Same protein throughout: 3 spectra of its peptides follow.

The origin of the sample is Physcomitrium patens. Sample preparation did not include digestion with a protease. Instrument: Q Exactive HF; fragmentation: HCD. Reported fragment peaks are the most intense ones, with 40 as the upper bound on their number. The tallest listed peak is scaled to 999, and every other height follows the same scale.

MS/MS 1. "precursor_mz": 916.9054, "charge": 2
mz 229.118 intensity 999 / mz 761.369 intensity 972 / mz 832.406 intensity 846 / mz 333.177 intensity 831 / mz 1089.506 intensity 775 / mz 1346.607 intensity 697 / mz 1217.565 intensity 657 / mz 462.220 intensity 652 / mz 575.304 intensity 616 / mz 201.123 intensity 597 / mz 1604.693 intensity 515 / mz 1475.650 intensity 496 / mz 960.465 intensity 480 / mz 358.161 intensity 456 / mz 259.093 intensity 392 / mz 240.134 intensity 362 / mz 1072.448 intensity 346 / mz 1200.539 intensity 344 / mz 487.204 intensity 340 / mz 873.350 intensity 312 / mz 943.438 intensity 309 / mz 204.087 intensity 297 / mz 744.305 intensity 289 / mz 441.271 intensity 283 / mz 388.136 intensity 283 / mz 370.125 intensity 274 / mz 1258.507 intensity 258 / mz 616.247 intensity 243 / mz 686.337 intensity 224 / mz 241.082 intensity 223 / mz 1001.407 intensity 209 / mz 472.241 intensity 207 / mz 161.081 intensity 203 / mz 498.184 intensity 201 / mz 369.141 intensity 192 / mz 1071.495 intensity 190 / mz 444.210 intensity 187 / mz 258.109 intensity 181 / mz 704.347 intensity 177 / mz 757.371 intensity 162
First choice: VEEEEQEQAGEIEKEG (99%)
Fragment matches: 201.12 a2; 229.12 b2; 241.08 EE-H2O internal; 258.11 EQ internal; 259.09 EE internal; 333.18 y3; 358.16 b3; 370.13 EEE-H2O internal; 388.14 EEE internal; 444.21 y4-H2O; 462.22 y4; 487.20 b4; 575.30 y5; 616.25 b5; 686.34 y6-H2O; 704.35 y6; 744.31 b6; 761.37 y7; 832.41 y8; 873.35 b7; 943.44 y9-NH3; 960.47 y9; 1001.41 b8; 1071.50 y10-H2O; 1072.45 b9; 1089.51 y10; 1200.54 y11-NH3; 1217.57 y11; 1258.51 b11; 1346.61 y12; 1475.65 y13; 1604.69 y14

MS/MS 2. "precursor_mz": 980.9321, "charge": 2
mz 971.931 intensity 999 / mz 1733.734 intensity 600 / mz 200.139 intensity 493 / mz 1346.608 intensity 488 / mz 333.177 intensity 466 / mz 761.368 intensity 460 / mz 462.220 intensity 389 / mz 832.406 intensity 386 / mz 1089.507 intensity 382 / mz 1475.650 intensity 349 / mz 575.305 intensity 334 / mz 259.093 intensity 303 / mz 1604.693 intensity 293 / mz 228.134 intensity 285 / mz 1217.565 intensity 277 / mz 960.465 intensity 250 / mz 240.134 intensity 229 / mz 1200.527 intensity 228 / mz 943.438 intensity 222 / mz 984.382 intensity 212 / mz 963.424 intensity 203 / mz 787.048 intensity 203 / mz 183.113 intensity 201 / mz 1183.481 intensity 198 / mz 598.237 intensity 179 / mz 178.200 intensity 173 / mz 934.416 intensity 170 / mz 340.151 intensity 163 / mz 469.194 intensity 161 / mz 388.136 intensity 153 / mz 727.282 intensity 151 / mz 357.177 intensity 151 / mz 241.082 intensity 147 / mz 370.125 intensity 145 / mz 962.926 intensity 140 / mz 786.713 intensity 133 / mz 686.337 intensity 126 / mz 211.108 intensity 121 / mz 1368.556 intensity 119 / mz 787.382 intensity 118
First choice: QVEEEEQEQAGEIEKEG (99%)
Fragment matches: 200.14 a2; 211.11 b2-NH3; 228.13 b2; 241.08 EE-H2O internal; 259.09 EE internal; 333.18 y3; 340.15 b3-NH3; 357.18 b3; 370.13 EEE-H2O internal; 388.14 EEE internal; 462.22 y4; 469.19 b4-NH3; 575.31 y5; 598.24 b5-NH3; 686.34 y6-H2O; 727.28 b6-NH3; 761.37 y7; 832.41 y8; 934.42 b16-H2O²⁺; 943.44 y9-NH3; 960.47 y9; 971.93 precursor-H2O²⁺; 984.38 b8-NH3; 1089.51 y10; 1183.48 b10-NH3; 1217.57 y11; 1346.61 y12; 1368.56 b12-H2O; 1475.65 y13; 1604.69 y14; 1733.73 y15

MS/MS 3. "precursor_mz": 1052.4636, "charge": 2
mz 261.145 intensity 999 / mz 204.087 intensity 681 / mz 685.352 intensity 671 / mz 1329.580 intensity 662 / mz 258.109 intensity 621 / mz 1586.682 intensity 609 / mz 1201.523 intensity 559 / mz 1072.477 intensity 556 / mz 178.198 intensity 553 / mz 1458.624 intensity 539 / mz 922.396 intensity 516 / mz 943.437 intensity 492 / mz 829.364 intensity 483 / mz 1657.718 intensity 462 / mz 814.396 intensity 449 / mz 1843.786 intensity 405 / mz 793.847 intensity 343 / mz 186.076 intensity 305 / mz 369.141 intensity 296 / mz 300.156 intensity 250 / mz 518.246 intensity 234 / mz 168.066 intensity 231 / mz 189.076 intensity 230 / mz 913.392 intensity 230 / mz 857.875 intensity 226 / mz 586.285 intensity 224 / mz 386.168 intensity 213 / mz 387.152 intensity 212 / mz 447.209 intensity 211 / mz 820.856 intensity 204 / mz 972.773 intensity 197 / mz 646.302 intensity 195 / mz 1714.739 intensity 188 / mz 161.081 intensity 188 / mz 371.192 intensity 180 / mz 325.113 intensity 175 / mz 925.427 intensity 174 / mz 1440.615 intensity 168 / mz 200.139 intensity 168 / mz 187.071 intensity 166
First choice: AKEEQVEEEEQEQAGEIE (99%)
Fragment matches: 187.07 GE internal; 200.14 b2; 258.11 EQ internal; 261.15 y2; 300.16 GEI internal; 369.14 EEQ-H2O internal; 371.19 AGEI internal; 386.17 QEQ internal; 387.15 EEQ internal; 447.21 y4; 518.25 y5; 586.29 b5; 646.30 y6; 685.35 b6; 793.85 b13²⁺; 814.40 b7; 820.86 b14-NH3²⁺; 829.36 b14²⁺; 857.88 b15²⁺; 913.39 b16-H2O²⁺; 922.40 b16²⁺; 925.43 b8-H2O; 943.44 b8; 1072.48 b9; 1201.52 b10; 1329.58 b11; 1440.62 b12-H2O; 1458.62 b12; 1586.68 b13; 1657.72 b14; 1714.74 b15; 1843.79 b16

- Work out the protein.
  Calnexin (LOC112279926, A0A2K1KUN5).

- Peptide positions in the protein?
  AKEEQVEEEEQEQAGEIE (518-535), QVEEEEQEQAGEIEKEG (522-538), VEEEEQEQAGEIEKEG (523-538).

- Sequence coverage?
  Covered: 21 of 549 residues = 4%.